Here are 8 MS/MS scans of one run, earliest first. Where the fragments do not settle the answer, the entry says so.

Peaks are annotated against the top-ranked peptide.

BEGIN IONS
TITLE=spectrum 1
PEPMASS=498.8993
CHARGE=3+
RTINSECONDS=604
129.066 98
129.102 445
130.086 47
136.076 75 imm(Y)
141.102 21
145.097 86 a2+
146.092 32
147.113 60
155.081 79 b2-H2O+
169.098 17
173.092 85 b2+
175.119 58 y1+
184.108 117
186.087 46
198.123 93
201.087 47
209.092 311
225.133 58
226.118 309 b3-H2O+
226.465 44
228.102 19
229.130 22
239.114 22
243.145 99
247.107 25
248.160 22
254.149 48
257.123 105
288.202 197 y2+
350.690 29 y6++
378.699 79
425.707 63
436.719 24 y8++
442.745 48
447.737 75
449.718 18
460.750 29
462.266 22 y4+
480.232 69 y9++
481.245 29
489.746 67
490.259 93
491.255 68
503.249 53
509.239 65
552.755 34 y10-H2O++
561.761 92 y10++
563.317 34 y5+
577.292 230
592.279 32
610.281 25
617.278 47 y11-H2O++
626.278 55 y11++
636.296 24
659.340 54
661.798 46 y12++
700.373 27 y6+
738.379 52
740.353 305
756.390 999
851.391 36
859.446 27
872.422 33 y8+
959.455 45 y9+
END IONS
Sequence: ATAEYSGDHTSSIR (confidence 0.99)
Mass error: +0.9 ppm; Backbone bonds with an ion: 10 of 13
Likely co-fragmented peptide: AGQYSSDLR, charge 2, m/z 498.74; its peaks: 129.066 -> b2+, 257.123 -> b3+, 490.259 -> y4+, 577.292 -> y5+, 740.353 -> y6+

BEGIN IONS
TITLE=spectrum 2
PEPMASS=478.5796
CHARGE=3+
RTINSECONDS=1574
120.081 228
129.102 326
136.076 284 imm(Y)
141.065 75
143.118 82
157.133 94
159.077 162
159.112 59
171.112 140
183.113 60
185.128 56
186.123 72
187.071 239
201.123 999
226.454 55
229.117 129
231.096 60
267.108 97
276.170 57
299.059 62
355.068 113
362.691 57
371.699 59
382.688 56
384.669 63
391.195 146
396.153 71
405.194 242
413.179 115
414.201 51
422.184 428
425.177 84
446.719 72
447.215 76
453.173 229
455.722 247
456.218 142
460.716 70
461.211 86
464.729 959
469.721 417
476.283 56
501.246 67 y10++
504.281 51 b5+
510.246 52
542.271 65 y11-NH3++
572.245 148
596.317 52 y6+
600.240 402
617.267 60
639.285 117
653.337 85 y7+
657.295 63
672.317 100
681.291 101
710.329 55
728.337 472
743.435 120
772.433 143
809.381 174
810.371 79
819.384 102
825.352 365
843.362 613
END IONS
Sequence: YGIVANYGGHGIGR (confidence 0.90)
Mass error: -2.9 ppm; Backbone bonds with an ion: 4 of 13

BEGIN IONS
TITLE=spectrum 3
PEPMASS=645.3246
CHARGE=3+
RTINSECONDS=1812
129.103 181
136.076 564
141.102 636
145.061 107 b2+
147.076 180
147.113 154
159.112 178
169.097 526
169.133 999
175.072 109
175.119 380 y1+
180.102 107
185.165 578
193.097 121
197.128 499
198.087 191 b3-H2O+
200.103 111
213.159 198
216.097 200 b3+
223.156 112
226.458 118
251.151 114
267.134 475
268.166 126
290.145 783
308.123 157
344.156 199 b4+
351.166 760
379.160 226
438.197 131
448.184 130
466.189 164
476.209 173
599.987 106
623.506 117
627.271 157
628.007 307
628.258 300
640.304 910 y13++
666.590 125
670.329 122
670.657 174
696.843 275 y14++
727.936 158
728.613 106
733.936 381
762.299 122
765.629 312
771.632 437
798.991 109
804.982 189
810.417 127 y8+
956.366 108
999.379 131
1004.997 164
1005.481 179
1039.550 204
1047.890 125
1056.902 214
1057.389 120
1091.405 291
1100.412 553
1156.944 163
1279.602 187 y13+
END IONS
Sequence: SGAQVVLPADADGHAAGLER (confidence 0.90)
Mass error: -6.9 ppm; Backbone bonds with an ion: 7 of 19

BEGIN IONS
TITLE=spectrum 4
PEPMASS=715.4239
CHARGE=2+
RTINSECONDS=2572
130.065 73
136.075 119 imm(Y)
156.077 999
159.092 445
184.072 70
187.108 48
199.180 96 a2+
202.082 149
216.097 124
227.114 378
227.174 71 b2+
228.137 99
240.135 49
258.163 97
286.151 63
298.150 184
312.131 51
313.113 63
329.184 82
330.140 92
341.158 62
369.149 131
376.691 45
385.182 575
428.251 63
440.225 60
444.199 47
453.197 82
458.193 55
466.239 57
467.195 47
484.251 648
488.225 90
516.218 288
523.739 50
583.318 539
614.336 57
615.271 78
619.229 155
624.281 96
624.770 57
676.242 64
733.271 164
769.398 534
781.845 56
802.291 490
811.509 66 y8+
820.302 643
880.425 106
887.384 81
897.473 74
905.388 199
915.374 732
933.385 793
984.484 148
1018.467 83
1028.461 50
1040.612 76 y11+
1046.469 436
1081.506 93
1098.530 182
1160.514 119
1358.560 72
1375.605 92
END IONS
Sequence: LLYGTAGGPLVQLK (confidence 0.60)

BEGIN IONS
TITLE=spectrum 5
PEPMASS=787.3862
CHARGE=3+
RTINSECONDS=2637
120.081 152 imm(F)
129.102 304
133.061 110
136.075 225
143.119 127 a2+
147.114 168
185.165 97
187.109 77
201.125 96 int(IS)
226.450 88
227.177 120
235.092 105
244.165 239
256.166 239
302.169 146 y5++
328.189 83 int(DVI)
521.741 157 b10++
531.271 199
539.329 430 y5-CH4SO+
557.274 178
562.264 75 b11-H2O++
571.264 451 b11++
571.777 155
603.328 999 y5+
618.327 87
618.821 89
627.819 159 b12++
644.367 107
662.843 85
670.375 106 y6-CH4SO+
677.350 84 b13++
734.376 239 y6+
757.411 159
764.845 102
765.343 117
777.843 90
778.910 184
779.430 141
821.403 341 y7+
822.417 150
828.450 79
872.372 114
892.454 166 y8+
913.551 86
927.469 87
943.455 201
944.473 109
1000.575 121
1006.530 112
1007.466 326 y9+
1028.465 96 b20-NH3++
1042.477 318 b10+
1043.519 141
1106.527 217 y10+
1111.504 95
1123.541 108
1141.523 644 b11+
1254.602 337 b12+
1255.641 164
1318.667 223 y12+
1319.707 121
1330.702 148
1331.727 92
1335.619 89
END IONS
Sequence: GISNFHSPSDVIVDASMPAM[Oxidation]IR (confidence 0.90)
Mass error: +2.8 ppm; Backbone bonds with an ion: 8 of 21

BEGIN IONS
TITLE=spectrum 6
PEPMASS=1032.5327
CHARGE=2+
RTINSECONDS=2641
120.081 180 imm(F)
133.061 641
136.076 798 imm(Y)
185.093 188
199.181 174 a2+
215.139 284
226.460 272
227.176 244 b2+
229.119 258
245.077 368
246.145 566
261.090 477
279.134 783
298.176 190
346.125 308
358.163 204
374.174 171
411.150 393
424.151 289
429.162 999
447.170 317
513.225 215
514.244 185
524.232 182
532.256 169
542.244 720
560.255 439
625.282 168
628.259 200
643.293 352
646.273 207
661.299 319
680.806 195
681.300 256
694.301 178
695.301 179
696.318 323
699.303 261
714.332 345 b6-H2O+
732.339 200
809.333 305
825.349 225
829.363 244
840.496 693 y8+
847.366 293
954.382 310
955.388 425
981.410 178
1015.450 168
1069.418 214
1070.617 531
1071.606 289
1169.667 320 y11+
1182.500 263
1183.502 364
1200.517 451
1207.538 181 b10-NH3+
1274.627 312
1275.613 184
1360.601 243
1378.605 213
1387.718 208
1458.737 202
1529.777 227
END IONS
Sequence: LIFENDYVTEPQVAAQVK (confidence 0.60)

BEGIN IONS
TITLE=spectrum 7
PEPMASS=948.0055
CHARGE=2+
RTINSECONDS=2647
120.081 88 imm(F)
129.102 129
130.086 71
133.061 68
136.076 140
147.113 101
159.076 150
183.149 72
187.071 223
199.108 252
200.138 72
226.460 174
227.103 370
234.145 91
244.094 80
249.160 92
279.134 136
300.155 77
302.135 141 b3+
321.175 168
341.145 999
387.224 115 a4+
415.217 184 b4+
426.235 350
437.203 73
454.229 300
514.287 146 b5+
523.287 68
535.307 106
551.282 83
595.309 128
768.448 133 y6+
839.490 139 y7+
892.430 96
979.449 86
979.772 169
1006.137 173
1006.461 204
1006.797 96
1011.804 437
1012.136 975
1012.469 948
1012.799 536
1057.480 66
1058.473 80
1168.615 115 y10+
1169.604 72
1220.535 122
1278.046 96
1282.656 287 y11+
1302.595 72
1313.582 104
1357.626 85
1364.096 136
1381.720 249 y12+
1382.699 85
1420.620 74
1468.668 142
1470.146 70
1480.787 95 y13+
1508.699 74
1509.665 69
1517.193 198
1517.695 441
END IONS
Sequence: VSDIVVNDDVAPIVFHR (confidence 0.90)
Mass error: +0.8 ppm; Backbone bonds with an ion: 7 of 16

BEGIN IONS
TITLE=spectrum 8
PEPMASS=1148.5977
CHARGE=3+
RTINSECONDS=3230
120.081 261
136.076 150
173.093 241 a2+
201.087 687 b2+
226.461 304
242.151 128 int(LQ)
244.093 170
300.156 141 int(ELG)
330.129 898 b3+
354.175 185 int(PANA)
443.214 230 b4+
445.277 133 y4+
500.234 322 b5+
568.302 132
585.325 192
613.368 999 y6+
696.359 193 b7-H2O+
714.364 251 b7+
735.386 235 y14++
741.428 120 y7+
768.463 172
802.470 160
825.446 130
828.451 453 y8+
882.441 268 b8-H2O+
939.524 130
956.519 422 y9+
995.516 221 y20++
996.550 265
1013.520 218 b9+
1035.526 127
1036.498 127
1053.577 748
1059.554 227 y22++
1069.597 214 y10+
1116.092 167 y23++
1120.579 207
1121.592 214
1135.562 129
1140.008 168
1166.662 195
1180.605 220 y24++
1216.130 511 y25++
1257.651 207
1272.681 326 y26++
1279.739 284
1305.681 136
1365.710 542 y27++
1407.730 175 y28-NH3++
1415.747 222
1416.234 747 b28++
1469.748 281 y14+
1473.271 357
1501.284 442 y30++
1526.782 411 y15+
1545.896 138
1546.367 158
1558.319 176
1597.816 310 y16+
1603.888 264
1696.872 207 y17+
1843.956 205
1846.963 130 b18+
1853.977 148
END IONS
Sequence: AEELGLTWLAEIGAHGVVAGPDSTLQSQPANAIK (confidence 0.99)
Mass error: -0.6 ppm; Backbone bonds with an ion: 21 of 33

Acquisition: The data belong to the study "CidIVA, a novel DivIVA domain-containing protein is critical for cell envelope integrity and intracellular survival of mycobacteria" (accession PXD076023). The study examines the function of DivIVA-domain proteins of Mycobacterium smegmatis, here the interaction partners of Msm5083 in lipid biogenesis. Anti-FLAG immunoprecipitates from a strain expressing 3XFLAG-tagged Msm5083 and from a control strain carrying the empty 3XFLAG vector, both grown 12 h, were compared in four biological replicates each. Sample conditions: organism: Mycobacterium smegmatis; material: cell lysate immunoprecipitate; treatment: anti-FLAG pull-down; time: 12 h growth. The digestion used trypsin. Spectra were acquired by HCD fragmentation; the instrument was orbitrap.